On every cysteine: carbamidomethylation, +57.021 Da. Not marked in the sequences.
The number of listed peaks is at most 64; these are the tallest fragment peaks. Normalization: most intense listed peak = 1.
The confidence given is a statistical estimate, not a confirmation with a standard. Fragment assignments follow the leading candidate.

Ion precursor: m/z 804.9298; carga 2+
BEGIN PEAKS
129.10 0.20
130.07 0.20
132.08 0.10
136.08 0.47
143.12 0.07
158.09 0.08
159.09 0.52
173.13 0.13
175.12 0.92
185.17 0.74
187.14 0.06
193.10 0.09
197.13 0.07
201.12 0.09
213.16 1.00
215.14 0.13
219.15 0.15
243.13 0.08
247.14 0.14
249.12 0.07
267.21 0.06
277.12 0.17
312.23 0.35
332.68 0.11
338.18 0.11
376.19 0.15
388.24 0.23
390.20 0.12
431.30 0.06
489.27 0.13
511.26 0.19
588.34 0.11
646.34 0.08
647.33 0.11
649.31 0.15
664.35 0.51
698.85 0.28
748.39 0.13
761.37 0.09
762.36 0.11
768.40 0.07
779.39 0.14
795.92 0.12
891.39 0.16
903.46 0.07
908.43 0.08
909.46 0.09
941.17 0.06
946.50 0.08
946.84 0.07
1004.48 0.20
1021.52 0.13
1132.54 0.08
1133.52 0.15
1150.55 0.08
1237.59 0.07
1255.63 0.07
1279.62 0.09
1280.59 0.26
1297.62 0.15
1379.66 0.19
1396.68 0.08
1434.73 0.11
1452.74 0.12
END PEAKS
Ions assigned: y1 +R (175.12), y3 +GR (388.24), y5 +FQ[Deamidated] (664.35), y6 +N[Deamidated] (779.39), y6^2 (390.20), y7 +E (908.43), y8 +L (1021.52), y8^2 (511.26), y9 +E (1150.55), y10 +F (1297.62), y10^2 (649.31), y11 +V (1396.68), y11^2 (698.85), y12^2 +V (748.39), b2 +LV (213.16), b3 +V (312.23), b5 +FE (588.34), b12 (1434.73), y1-NH3 (158.09), y5-NH3 (647.33), y6-NH3 (762.36), y7-NH3 (891.39), y8-NH3 (1004.48), y9-H2O (1132.54), y9-NH3 (1133.52), y10-H2O (1279.62), y10-NH3 (1280.59), y11-NH3 (1379.66), a2 (185.17), precursor-H2O^2 (795.92), int(EL-CO) (215.14), int(VF-CO) (219.15), int(EL) (243.13), int(VF) (247.14), int(FE-CO) (249.12), int(FE) (277.12), int(VFE) (376.19), int(VFEL) (489.27)
Peptide call: LVVFELEN[Deamidated]FQ[Deamidated]GRR
Estimated probability: 99%
PTMs: deamidation on N8 and deamidation on Q10
Theoretical neutral mass: 1607.8308 Da
Precursor mass error: +8.9 ppm
Explained intensity: 71%
Cleavages seen: 10 of 12
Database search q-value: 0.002
Taxon: Homo sapiens
Precursor neutral mass: 1607.845 Da

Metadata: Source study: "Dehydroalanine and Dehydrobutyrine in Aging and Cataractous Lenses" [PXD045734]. Sampled organism(s): Homo sapiens. Recorded for this sample: material: lens fiber cells; extract: urea-insoluble fraction; lens region: outer nucleus. Protease for the digest: trypsin. Precursors were fragmented using HCD; instrument: Q Exactive.